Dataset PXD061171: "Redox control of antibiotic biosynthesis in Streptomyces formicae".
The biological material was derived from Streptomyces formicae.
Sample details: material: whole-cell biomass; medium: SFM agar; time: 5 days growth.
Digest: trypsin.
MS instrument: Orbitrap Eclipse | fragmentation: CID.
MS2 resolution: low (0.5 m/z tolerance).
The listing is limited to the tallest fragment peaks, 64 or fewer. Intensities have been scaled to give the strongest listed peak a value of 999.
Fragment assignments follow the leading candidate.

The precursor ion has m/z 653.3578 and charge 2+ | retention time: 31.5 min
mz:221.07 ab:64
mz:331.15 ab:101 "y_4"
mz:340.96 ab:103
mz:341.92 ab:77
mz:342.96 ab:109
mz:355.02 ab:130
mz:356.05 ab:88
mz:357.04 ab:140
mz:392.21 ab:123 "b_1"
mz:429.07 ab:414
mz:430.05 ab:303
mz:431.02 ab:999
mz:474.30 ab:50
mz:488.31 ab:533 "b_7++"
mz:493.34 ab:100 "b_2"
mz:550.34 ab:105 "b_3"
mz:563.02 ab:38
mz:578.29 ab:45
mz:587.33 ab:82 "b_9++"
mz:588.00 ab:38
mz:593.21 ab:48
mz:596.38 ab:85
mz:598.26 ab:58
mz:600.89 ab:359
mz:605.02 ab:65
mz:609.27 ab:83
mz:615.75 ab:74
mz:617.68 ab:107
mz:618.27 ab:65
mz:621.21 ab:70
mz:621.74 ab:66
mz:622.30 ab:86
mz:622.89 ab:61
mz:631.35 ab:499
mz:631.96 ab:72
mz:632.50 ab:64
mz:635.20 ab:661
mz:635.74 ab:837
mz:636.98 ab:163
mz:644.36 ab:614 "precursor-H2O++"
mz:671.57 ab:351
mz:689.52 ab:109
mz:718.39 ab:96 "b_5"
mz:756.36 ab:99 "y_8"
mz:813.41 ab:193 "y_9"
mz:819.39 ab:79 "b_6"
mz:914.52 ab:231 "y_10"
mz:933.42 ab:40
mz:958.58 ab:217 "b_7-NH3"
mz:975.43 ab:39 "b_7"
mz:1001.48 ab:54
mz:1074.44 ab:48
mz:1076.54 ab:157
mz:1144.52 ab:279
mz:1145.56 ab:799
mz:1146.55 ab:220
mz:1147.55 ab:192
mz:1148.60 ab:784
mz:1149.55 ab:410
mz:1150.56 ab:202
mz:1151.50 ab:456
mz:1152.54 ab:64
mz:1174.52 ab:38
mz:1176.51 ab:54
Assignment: (tmtpro)-STGPATRPTGG
Chance of being right: 99%
Also possible: none
Modified residues: a TMTpro tag on the N-terminus
Theoretical neutral mass: 1304.7009 Da
Error: +0.1 ppm
Matched intensity: 20%
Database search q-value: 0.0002
From protein: Archaeal seryl-tRNA synthetase-related sequence (KY5_4562, A0A291QCR6)
Residues: 364-374
Species: Streptomyces formicae
Precursor neutral mass: 1304.701 Da
Order taken from the database: P4-A5, P8-T9